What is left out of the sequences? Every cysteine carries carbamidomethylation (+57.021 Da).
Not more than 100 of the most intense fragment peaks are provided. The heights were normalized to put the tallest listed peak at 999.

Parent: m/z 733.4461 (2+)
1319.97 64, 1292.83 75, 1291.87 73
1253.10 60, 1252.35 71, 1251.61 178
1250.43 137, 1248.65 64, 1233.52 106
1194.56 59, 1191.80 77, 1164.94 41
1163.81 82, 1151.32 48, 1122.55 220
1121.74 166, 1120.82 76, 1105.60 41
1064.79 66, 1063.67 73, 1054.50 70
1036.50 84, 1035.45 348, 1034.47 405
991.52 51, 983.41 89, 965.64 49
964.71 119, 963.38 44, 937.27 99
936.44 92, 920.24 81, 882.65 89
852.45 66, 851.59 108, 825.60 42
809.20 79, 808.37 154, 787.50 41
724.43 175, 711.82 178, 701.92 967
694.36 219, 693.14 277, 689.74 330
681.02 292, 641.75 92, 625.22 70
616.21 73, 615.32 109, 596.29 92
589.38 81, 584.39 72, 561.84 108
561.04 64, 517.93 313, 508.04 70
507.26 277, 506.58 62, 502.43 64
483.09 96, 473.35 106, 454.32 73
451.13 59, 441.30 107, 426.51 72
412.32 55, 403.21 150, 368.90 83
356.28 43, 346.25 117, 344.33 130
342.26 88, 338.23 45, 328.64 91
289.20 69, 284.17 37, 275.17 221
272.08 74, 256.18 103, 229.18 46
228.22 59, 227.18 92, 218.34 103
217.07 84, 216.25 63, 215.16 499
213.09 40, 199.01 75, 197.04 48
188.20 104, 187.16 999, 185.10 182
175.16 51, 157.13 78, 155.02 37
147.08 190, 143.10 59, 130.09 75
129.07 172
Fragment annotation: 147.08 = y1 +K, 275.17 = y3 +GA, 346.25 = y4 +A, 403.21 = y5 +G, 615.32 = y7 +IV, 882.65 = y10 +PAV, 185.10 = b2 +IA, 256.18 = b3 +A, 584.39 = b6 +ATR, 851.59 = b9 +PAV, 964.71 = b10 +I, 1063.67 = b11 +V, 1191.80 = b13 +GA, 1248.65 = b14 +G, 129.07 = y1-H2O, 157.13 = a2, 852.45 = b9+i, 965.64 = b10+i
Top hit: IAAATRPAVIVGAGAK
Match probability: 99%
Modified residues: none
Calculated monoisotopic mass: 1464.8776 Da
Error: +0.0 ppm
Intensity explained: 16%
Cleavages seen: 10 of 15
Neutral mass: 1464.878 Da
Stretches of unproven order: I1-A2, A4-R6, P7-V9

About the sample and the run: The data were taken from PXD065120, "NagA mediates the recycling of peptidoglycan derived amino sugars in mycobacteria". Source species: Mycolicibacterium smegmatis. Conditions of this sample: material: whole cells; medium: Middlebrook 7H9; time: mid-exponential phase (OD600 0.8); genotype: wild type. The protease here was trypsin. MS instrument: Orbitrap Fusion. Fragment tolerance: 0.5 m/z.